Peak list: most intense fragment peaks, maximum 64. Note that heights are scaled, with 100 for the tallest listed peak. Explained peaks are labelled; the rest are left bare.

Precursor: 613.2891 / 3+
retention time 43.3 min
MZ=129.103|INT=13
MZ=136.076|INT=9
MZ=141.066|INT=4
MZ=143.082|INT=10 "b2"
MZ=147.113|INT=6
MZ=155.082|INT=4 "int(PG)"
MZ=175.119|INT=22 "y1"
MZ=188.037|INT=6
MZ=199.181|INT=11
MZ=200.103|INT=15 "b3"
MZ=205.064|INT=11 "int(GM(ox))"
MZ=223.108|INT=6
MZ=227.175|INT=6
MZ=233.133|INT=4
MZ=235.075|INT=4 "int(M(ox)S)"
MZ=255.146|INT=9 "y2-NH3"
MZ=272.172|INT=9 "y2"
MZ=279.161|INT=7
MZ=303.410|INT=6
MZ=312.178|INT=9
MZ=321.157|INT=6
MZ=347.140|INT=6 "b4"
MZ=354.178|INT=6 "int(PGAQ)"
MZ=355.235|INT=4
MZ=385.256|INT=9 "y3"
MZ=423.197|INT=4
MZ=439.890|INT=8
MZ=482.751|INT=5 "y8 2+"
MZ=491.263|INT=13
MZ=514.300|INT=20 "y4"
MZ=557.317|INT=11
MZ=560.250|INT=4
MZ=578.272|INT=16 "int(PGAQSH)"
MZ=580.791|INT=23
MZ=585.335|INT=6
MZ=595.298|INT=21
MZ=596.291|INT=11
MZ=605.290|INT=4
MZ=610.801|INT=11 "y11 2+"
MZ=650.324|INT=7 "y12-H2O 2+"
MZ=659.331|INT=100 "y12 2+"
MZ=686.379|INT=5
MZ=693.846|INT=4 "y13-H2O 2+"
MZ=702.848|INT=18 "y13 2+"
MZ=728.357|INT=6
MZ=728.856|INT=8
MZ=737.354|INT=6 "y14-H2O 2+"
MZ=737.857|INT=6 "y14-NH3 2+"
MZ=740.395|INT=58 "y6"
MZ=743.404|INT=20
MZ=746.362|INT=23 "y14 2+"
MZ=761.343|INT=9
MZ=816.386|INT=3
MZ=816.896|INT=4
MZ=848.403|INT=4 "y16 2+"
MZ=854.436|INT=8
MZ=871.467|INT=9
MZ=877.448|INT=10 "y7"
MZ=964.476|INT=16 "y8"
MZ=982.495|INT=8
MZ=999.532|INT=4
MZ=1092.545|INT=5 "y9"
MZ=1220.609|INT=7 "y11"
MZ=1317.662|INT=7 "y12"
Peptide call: AAGM(ox)SSPGAQSHPEELPR
Posterior probability: 99%
Elemental formula: C75H120N24O28S | Matched intensity: 60% | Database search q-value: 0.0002 | From protein: Unconventional myosin-IXb (MYO9B, Q13459)

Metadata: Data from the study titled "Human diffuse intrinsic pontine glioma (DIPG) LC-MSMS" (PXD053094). Sample from Homo sapiens. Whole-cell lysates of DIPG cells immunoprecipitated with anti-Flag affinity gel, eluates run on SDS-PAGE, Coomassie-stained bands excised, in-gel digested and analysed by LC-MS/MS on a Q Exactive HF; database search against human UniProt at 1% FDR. The sample: material: anti-Flag immunoprecipitate from whole-cell lysate; extract: Flag affinity pull-down, SDS-PAGE gel bands. Enzyme used for proteolysis: trypsin. Spectra were recorded on Q Exactive HF using HCD fragmentation.